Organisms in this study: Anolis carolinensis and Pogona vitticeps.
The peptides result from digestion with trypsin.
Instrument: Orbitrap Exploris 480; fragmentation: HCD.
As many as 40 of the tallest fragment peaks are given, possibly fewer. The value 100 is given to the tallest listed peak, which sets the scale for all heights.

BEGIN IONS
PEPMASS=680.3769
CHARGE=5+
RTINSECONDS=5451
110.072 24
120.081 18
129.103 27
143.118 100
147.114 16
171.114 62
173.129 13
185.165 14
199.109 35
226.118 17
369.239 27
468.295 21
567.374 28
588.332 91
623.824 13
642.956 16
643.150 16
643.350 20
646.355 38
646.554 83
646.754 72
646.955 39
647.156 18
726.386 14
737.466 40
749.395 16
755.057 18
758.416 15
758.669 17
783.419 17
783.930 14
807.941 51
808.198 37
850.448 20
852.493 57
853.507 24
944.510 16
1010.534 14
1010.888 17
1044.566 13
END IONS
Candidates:
1. GLPTSLTELHLDGNKINKLDADSLN(+0.98)GLVHLAK, probability 60%
Labelled peaks:
- 143.118: a(2)
- 646.554: y(30)^5 iso1
- 646.754: y(30)^5 iso2
- 171.114: b(2)
- 852.493: y(8)
- 737.466: y(7)
- 646.955: y(30)^5 iso3
- 646.355: y(30)^5
- 369.239: y(7)++
- 129.103: y(1)-H2O
- 110.072: imm(H)
- 468.295: y(4)
- 147.114: y(1)
- 944.510: b(27)+++
- 1010.534: y(28)+++